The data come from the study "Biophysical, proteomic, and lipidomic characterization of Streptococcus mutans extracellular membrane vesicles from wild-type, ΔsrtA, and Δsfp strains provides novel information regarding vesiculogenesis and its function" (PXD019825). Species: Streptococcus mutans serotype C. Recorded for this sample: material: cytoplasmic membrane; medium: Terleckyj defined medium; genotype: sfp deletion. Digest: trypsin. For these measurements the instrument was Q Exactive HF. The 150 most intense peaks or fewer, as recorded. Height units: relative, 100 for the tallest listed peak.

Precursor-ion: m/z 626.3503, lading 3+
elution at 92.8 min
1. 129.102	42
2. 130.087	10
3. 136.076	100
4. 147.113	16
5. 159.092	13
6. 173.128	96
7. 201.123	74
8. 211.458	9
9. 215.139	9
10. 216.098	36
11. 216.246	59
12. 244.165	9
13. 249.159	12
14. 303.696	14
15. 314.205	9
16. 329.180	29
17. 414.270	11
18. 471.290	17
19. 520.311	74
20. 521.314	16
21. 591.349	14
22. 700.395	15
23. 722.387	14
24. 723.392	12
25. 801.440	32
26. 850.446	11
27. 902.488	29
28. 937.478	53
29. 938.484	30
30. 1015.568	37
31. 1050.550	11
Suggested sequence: GTYITNLVLTTTQGPGIK (probable)
Mods: none; Formula: C84H141N21O27; Theoretical neutral mass: 1876.0306 Da; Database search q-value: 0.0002; Measured neutral mass: 1876.029 Da
Ion assignments: 147.11 is y1, 414.27 is y4, 471.29 is y5, 700.40 is y7, 801.44 is y8, 902.49 is y9, 1015.57 is y10, 129.10 is y1-H2O, 130.09 is y1-NH3, 329.18 is internal ITN, 136.08 is Y immonium
Looks chimeric with: SLLSQMAPYLK, 2+, precursor 625.85. Ions: 201.12 is b2, 314.21 is b3, 520.31 is y4, 591.35 is y5, 722.39 is y6, 850.45 is y7, 937.48 is y8